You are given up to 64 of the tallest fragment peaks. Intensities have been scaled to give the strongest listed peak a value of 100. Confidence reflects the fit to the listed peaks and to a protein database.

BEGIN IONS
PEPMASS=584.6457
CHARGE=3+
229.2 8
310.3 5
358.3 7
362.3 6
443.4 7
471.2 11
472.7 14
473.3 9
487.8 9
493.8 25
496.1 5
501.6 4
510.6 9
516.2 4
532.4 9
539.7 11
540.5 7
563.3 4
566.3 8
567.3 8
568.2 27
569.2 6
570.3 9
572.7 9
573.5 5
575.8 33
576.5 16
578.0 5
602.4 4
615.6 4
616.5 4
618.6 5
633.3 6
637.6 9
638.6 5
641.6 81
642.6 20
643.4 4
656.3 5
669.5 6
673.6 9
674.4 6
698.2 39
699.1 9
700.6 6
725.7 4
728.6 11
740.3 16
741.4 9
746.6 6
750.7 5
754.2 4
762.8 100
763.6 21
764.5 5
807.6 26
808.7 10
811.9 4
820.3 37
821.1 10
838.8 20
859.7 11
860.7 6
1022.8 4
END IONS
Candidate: LDEIFGSFDTPAALKK
How sure: confident, 99%
Modifications: none
Monoisotopic mass: 1750.9142 Da
Precursor error: +0.6 ppm
Explained intensity: 42%
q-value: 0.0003
Observed mass: 1750.915 Da
Peak annotations: {"y7": 728.6, "y9(2+)": 496.1, "y10(2+)": 539.7, "y11(2+)": 568.2, "y12(2+)": 641.6, "y13(2+)": 698.2, "y14(2+)": 762.8, "y15(2+)": 820.3, "b2": 229.2, "b3": 358.3, "b4": 471.2, "b5": 618.6}

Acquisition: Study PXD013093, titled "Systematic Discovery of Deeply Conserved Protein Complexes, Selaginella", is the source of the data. Sample organism: Selaginella moellendorffii. Sample details: run type: fraction series; material: green tissue; extract: native protein extract, size exclusion chromatography; fraction: SEC fraction 05. Cleaved with trypsin. Mass spectrometer used: Orbitrap Fusion Lumos. Expect fragment mass errors of up to 0.5 m/z.